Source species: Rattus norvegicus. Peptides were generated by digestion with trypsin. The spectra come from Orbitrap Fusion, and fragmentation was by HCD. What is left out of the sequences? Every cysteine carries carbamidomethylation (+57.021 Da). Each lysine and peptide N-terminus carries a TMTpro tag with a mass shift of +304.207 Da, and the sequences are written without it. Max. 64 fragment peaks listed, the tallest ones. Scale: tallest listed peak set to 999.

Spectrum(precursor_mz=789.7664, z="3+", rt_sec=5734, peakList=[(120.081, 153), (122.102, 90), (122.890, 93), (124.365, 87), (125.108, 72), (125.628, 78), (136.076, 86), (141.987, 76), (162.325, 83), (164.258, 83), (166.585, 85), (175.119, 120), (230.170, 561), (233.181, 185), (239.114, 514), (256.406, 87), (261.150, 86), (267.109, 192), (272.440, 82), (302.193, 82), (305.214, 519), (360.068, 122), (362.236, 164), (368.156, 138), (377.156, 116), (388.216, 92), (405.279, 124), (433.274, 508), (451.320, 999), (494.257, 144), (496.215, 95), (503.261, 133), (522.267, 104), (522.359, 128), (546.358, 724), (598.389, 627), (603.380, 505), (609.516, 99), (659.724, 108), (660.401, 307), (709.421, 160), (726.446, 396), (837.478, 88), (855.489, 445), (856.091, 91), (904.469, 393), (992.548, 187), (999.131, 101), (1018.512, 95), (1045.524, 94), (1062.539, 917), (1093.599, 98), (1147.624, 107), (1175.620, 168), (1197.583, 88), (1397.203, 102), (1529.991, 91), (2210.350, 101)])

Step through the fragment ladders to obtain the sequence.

Precursor m/z 789.7664 at 3+ works out to 2366.277 Da neutral mass.

With water plus a proton (19.018) as the starting point, the y ladder from the C-terminus reads:
y1 451.320: +432.302 = K(+304.21)
y2 598.389: +147.069 = F
y3 726.446: +128.057 = Q
y4 855.489: +129.043 = E
y5 992.548: +137.059 = H
y6 1093.599: +101.051 = T
How far from the last y ion to MH+? 1273.69 = an unread stretch

b ladder, starting at 1.007 for a proton, read from the N-terminus:
b1 362.236: +361.229 = G with the terminal +304.21
b2 433.274: +71.038 = A
b3 546.358: +113.084 = L/I
b4 603.380: +57.022 = G
b5 660.401: +57.021 = G
b7 904.469: +244.068 = maybe D + E; order not shown
b9 1062.539: +158.070 = maybe A + S, or G + T; order not shown
b10 1175.620: +113.081 = L/I

Joining the ladders at b 1175.620 and y 1093.599: 99.07 = V

Result: GALGG[244.068][158.070]LVTHEQFK, incomplete where a mass is shown. Each L may be isoleucine.

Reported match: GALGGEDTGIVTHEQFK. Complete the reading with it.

244.068: ED, 244.070 by calculation
158.070: TG, 158.069 by calculation
The whole peptide comes to 2366.273 Da, against 2366.277 measured.

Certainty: confident
Peaks accounted for:
  120.081 immonium F
  239.114 internal-TH
  267.109 internal-HE
  305.214 tag ion
  362.236 b1
  368.156 internal-THE
  405.279 a2
  433.274 b2
  451.320 y1
  496.215 internal-THEQ
  546.358 b3
  598.389 y2
  603.380 b4
  660.401 b5
  709.421 y3-NH3
  726.446 y3
  837.478 y4-H2O
  855.489 y4
  904.469 b7
  992.548 y5
  1062.539 b9
  1093.599 y6
  1147.624 a10
  1175.620 b10